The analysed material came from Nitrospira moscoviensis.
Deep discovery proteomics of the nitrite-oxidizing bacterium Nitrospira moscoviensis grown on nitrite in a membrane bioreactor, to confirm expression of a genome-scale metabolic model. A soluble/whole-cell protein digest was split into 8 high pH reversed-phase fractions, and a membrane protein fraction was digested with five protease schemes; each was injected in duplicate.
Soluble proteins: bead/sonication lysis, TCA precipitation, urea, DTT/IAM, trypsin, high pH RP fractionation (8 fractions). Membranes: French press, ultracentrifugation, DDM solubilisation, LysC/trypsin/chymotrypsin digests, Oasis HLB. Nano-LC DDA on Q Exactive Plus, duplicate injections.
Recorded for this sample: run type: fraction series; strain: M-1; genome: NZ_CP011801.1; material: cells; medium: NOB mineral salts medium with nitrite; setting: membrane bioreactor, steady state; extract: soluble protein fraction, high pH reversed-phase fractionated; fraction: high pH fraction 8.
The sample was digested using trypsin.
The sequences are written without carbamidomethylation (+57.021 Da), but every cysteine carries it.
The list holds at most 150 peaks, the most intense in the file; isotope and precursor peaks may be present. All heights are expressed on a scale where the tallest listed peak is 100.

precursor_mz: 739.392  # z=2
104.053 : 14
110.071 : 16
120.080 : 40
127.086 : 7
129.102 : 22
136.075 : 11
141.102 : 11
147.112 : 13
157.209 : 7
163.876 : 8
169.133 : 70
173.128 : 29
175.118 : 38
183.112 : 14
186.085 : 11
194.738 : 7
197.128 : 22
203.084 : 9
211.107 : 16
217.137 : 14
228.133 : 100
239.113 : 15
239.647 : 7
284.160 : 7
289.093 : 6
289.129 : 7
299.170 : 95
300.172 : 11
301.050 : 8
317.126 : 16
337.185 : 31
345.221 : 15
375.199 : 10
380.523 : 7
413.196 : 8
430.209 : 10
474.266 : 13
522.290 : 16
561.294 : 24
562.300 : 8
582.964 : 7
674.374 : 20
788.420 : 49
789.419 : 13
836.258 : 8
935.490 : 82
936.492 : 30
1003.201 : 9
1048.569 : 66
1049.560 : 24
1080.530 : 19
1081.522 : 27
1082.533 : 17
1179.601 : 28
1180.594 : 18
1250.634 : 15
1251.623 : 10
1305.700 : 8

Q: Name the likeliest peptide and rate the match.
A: LNAMLFNLSEVAR
Match confidence: 99%

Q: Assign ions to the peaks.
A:
104.053	imm. M
120.080	imm. F
175.118	y1
186.085	int(NA)
203.084	int(AM)
211.107	b2-NH3
228.133	b2
299.170	b3
300.172	b3+i
317.126	int(NAM)
345.221	y3
375.199	int(LFN)
430.209	b4
474.266	y4
561.294	y5
562.300	y5+i
674.374	y6
788.420	y7
789.419	y7+i
935.490	y8
936.492	y8+i
1048.569	y9
1179.601	y10
1180.594	y10+i
1250.634	y11

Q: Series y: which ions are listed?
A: y1, y3, y4, y5, y6, y7, y8, y9, y10 and y11.

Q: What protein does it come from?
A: Uncharacterized protein (NITMOv2_4505, A0A0K2GJ28), residues 404 to 416.